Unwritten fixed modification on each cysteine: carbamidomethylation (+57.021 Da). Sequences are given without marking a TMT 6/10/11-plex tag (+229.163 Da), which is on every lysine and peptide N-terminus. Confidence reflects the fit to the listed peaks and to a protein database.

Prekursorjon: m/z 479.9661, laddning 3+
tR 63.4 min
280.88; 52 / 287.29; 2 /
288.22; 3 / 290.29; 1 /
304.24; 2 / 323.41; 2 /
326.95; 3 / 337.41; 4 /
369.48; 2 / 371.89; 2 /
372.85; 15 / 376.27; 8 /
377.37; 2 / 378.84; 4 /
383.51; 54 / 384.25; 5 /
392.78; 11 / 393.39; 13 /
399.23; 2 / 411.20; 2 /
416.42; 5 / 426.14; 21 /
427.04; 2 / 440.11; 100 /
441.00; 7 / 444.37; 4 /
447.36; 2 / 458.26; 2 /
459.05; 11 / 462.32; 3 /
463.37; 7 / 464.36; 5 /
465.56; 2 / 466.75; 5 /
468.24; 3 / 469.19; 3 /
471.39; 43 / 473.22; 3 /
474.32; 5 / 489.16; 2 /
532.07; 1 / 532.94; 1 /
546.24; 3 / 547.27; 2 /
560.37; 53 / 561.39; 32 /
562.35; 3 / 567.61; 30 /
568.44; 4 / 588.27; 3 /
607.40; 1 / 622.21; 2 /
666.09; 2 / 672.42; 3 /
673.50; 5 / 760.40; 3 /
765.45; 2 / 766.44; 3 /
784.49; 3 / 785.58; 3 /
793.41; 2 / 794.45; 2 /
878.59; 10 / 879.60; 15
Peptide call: VHADLLPSK, probability 98%
Formula: C60[13C]8H114N14[15N]2O17; Intensity explained: 49%; Backbone bonds with an ion: 4 of 8
Marked peaks:
mz,ion
376.27,y1
463.37,y2
560.37,y3
280.88,y3²⁺
673.50,y4
337.41,y4²⁺
765.45,b5
383.51,b5²⁺
878.59,b6
440.11,b6²⁺
377.37,y1 M+1

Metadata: The analysed material came from Homo sapiens. Enzyme used for proteolysis: trypsin. Measured on Orbitrap Fusion Lumos (CID). Low-resolution MS/MS; allow 0.5 m/z on fragment masses.